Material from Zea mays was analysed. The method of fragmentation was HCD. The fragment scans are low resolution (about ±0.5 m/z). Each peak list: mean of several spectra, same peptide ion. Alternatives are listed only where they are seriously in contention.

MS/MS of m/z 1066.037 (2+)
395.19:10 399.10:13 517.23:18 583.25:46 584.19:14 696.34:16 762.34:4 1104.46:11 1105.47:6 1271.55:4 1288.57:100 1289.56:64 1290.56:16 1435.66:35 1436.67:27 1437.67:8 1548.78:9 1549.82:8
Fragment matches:
1288.57 → y14
1289.56 → y14 isotope
583.25 → b6
1435.66 → y15
1436.67 → y15 isotope
517.23 → y5
696.34 → b7
584.19 → b6 isotope
399.10 → b4
1104.46 → y12
1548.78 → y16
1549.82 → y16 isotope
1105.47 → y12 isotope
762.34 → y8
1271.55 → y14-NH3
Interpretation: [Acetyl]-ATSPALLFPSPSSASSAPSSAR (90%)
Modified residues: acetylation on the N-terminus
Theoretical neutral mass: 2130.0593 Da
Cleavages seen: 7 of 21